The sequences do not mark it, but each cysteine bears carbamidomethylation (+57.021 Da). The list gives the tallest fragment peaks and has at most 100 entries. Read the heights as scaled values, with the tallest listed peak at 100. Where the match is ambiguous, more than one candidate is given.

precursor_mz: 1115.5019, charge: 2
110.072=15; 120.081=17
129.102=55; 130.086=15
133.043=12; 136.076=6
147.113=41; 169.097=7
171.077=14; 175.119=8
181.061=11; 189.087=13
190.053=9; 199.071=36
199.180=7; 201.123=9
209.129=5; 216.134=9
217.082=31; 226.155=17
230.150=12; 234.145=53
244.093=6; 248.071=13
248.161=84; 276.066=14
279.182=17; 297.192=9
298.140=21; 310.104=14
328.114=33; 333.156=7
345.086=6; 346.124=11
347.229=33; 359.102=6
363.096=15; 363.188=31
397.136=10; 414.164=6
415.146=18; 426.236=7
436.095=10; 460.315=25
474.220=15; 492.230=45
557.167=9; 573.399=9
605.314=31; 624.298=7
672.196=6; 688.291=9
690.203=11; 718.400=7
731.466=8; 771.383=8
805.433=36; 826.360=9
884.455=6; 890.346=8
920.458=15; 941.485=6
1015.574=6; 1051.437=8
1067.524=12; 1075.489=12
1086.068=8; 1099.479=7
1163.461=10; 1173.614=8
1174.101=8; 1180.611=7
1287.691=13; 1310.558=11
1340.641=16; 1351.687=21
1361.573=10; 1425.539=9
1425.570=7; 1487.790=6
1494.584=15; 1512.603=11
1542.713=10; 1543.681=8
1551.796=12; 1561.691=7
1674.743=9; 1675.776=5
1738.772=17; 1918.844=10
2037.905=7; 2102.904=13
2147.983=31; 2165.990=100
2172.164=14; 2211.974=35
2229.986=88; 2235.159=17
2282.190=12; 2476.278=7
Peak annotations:
120.081  immonium F
129.102  y1-H2O
130.086  y1-NH3
133.043  immonium C(cam)
147.113  y1
209.129  b2-NH3
226.155  b2
230.150  y2-H2O
248.161  y2
279.182  b3-H2O
297.192  b3
298.140  internal PAE
328.114  internal EDT-H2O
345.086  internal SDC-H2O
346.124  internal EDT
363.096  internal SDC
363.188  y3
426.236  b4
474.220  y4-H2O
492.230  y4
605.314  y5
624.298  b6-CH4SO
688.291  b6
718.400  y6
805.433  y7
826.360  b8-CH4SO
890.346  b8
920.458  y8
1067.524  y9
1099.479  b10-CH4SO
1163.461  b10
1180.611  y10
1340.641  y11
1361.573  b12-CH4SO
1425.570  b12
1494.584  b13-H2O
1512.603  b13
1542.713  y13
1561.691  b14-CH4SO
1738.772  b15
1918.844  b17-CH4SO
2037.905  y18-CH4SO
2229.986  prec
Possible sequences:
- KPAEM(+15.99)DSDCLFDSLIEDTK [0.99]
Theoretical neutral mass: 2228.9817 Da | Error: +3.4 ppm | Share of listed intensity explained: 50% | Neutral mass: 2228.989 Da | Stretches of unproven order: K1-P2, M5-D6, S7-D8

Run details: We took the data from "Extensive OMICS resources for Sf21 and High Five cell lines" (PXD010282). Organisms in this study: Spodoptera frugiperda and Trichoplusia ni. Cell pellets lysed by sonication in RapiGest, reduced/alkylated, TCA precipitated, LysC/trypsin digested, HLB desalted, offline high-pH RP fractionation into 10 pooled fractions; nanoLC-MS/MS DDA HCD on Orbitrap Fusion Lumos. Sample details: strain: Sf21; material: cells; extract: tryptic peptides, high pH reversed-phase prefractionated; method: MaxQuant Andromeda peak list, HCD FTMS. Protein cleavage by trypsin. Processing: isotope clusters collapsed and converted to charge 1; other peaks left as measured.